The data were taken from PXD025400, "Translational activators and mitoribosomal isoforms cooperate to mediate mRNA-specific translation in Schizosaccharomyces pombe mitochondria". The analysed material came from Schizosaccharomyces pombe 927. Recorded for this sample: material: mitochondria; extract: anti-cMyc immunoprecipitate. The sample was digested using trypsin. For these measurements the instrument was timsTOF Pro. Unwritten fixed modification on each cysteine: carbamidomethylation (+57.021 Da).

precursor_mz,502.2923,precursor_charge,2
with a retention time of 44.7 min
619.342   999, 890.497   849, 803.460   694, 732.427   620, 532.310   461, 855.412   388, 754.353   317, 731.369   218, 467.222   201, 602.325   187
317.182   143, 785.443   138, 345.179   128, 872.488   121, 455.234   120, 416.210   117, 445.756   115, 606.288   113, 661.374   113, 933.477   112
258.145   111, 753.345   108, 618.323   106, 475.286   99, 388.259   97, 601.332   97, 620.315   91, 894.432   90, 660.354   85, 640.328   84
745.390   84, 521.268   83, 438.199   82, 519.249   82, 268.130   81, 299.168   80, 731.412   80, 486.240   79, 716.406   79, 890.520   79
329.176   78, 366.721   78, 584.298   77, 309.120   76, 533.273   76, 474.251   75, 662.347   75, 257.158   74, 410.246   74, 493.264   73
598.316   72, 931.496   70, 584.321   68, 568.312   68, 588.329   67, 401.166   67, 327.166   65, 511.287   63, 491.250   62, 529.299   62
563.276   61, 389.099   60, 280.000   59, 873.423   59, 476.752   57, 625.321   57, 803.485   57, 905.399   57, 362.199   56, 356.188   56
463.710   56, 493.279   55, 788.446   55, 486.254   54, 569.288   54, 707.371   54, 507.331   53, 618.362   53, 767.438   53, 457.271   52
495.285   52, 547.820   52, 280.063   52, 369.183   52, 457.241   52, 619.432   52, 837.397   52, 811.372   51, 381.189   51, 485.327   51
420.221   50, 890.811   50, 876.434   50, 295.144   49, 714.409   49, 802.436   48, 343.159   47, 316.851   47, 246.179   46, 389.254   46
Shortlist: {"LSALSGSIQK": "99%"}
Modified residues: none
Molecular formula: C43H78N12O15
Calculated mass: 1002.5710 Da
Share of listed intensity explained: 44%
Bond coverage: 7 of 9
Labelled peaks: {"y2-17": 258.145, "internal LSGS": 345.179, "y7^2": 366.721, "y3": 388.259, "y9^2": 445.756, "y4-18": 457.271, "y4": 475.286, "b6-18": 511.287, "b6": 529.299, "y5": 532.310, "b7-18": 598.316, "y6-18": 601.332, "y6-17": 602.325, "y6": 619.342, "y7-18": 714.409, "y7": 732.427, "y8-18": 785.443, "y8": 803.460, "y9-18": 872.488, "y9": 890.497}